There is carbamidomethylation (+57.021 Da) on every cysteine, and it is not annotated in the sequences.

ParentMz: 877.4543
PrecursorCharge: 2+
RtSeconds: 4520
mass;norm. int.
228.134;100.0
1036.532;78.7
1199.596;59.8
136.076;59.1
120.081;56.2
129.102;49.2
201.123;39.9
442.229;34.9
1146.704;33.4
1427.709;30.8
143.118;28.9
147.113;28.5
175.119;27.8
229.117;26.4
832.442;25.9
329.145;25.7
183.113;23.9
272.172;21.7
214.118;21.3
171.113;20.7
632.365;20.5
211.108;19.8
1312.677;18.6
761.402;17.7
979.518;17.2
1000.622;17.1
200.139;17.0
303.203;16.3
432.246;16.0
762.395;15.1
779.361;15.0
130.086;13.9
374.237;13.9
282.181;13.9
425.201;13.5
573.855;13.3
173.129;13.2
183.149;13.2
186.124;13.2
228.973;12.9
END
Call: LNVDLYGFAESLEGVK (0.99)
Modifications: none
Elemental formula: C80H124N18O26
Monoisotopic mass: 1752.8934 Da
Precursor mass error: +0.4 ppm
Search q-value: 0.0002
Observed mass: 1752.894 Da
Order not fixed by the main ion series: L1-N2, S11-L12, G14-V15
Peaks accounted for: 228.134 b2; 1036.532 y10; 1199.596 y11; 136.076 imm. Y; 120.081 imm. F; 129.102 y1-H2O; 201.123 internal-SL; 442.229 b4; 1427.709 y13; 147.113 y1; 229.117 internal-DL; 832.442 y8; 329.145 internal-NVD; 183.113 internal-SL-H2O; 214.118 internal-NV; 632.365 y6; 211.108 b2-NH3; 1312.677 y12; 761.402 y7; 979.518 y9; 200.139 a2; 303.203 y3; 432.246 y4; 130.086 y1-NH3; 425.201 b4-NH3; 173.129 internal-SL-CO; 186.124 internal-NV-CO

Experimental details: The sample: organism: Metallosphaera javensis and Candidatus Micrarchaeota ARM-1; material: whole cells; treatment: co-culture with symbiont ARM-1. The digesting enzyme was trypsin. The measurements used Orbitrap Exploris 480 as the mass spectrometer and HCD for fragmentation.